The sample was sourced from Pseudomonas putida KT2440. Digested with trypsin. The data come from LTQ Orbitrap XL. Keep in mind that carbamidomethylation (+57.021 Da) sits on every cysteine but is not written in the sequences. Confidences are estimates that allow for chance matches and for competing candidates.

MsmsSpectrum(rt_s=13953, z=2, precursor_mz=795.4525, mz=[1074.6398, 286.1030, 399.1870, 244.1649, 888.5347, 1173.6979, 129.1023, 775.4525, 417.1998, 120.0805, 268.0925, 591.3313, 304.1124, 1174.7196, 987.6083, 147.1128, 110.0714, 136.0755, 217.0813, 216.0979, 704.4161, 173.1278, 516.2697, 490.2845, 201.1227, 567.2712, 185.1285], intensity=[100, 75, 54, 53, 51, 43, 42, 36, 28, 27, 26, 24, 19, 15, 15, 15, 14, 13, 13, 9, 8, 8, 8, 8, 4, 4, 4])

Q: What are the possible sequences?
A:
1. DTSLVSVIAITELTK	0.99

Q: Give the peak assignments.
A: 129.1023 (y1-H2O); 147.1128 (y1); 173.1278 (int. SL-CO); 185.1285 (int. IA); 201.1227 (int. SL); 217.0813 (b2); 286.1030 (b3-H2O); 304.1124 (b3); 399.1870 (b4-H2O); 417.1998 (b4); 490.2845 (y4); 516.2697 (b5); 591.3313 (y5); 704.4161 (y6); 775.4525 (y7); 888.5347 (y8); 987.6083 (y9); 1074.6398 (y10); 1173.6979 (y11)